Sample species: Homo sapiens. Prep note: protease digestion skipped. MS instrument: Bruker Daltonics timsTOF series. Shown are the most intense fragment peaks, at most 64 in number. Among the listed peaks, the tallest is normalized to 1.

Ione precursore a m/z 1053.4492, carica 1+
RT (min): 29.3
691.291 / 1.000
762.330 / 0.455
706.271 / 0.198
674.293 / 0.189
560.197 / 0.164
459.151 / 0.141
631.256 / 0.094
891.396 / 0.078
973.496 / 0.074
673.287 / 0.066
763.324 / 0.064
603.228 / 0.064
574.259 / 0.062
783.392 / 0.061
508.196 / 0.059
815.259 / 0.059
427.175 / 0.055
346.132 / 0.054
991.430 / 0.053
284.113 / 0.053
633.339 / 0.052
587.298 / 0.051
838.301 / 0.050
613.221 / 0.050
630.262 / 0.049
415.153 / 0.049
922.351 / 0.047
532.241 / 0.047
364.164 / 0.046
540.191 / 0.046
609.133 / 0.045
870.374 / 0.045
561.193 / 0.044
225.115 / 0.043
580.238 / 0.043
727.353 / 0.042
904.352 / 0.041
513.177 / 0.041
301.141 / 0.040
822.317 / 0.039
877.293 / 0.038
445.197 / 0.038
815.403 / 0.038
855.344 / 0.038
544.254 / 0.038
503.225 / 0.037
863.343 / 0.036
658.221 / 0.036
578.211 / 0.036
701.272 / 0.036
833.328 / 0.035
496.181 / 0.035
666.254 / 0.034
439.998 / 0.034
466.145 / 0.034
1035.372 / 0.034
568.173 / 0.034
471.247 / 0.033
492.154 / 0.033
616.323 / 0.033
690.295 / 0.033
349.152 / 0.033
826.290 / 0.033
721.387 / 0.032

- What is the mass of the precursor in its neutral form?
  It comes to 1052.442 Da, via (m/z − 1.00728) × 1.

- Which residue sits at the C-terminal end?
  L/I, leucine or isoleucine.

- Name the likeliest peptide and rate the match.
  YQAPDMDTL [98%]

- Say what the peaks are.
  internal PDMD at 459.151; internal PDMDT at 560.197; internal PDMDT isotope at 561.193; y6-H2O at 673.287; y6 at 691.291; b6 at 706.271; y7 at 762.330; y7 isotope at 763.324; b8-H2O at 904.352; b8 at 922.351

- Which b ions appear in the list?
  b6 and b8.